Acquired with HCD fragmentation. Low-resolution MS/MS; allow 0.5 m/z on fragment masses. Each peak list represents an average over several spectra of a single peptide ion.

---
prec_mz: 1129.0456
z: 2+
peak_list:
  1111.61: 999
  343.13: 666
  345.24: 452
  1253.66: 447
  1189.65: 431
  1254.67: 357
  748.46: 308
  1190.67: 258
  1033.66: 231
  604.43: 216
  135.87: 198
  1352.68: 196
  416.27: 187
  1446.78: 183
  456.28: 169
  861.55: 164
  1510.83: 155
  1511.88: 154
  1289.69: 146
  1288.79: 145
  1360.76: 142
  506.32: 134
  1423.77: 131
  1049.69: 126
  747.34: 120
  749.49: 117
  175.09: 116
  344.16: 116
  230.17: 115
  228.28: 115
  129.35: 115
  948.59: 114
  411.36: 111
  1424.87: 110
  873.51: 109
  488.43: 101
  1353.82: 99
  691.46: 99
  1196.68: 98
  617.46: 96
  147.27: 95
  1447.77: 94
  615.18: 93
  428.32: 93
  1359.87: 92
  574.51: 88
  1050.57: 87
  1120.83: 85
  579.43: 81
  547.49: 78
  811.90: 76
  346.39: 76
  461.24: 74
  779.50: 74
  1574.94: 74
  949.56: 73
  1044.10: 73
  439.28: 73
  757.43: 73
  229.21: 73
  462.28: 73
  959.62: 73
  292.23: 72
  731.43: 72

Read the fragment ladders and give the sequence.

Neutral mass 2256.077 Da (precursor m/z 1129.0456, 2+).

Stepping through the y ions from the C-terminus, beginning from water plus a proton (19.018):
y1 147.27: +128.25 = K/Q
y3 345.24: +197.97 = a gap (could be P + T, or V + V, in either order)
y4 416.27: +71.03 = A
y5 547.49: +131.22 = M
y6 604.43: +56.94 = G
y7 691.46: +87.03 = S
y8 748.46: +57.00 = G
y9 861.55: +113.09 = L/I
y10 948.59: +87.04 = S
y11 1049.69: +101.10 = T
y12 1196.68: +146.99 = tentatively F, or M(+15.99)
y13 1253.66: +56.98 = G
y14 1352.68: +99.02 = V
y15 1423.77: +71.09 = A
y16 1510.83: +87.06 = S
What remains between the final y ion and the whole peptide (MH+)? 746.25 = a gap, not read here

Stepping through the b ions from the N-terminus, beginning from a proton (1.007):
b2 228.28: +227.27 = a gap (could be A + R, or K/Q + V, or L/I + N, in either order)
b3 343.13: +114.85 = D
b4 456.28: +113.15 = L/I
b6 747.34: +291.06 = a gap (could be K/Q + Y, in either order)

These singly charged ions give only part of the sequence: (227.27 Da)DL(291.06 Da)SAVG(146.99 Da)TSLGSGMA(197.97 Da)(K/Q). I and L are not distinguished.

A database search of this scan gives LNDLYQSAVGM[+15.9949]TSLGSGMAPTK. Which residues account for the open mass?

LN accounts for the 227.27 gap (calc. 227.127).
YQ accounts for the 291.06 gap (calc. 291.122).
M[+15.9949] accounts for the 146.99 gap (calc. 147.035).
PT accounts for the 197.97 gap (calc. 198.100).
The whole peptide comes to 2256.077 Da, against 2256.077 measured.

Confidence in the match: near certain
Peaks accounted for:
m/z 147.27: y1
m/z 345.24: y3
m/z 416.27: y4
m/z 547.49: y5
m/z 604.43: y6
m/z 691.46: y7
m/z 748.46: y8
m/z 861.55: y9
m/z 948.59: y10
m/z 1049.69: y11
m/z 1196.68: y12
m/z 1253.66: y13
m/z 1352.68: y14
m/z 1423.77: y15
m/z 1510.83: y16
m/z 228.28: b2
m/z 343.13: b3
m/z 456.28: b4
m/z 747.34: b6
m/z 230.17: y2-18
m/z 731.43: y8-17
m/z 439.28: b4-17
m/z 428.32: a4
m/z 1033.66: a10
m/z 749.49: y8 isotope
m/z 949.56: y10 isotope
m/z 1050.57: y11 isotope
m/z 1254.67: y13 isotope
m/z 1353.82: y14 isotope
m/z 1424.87: y15 isotope
m/z 1511.88: y16 isotope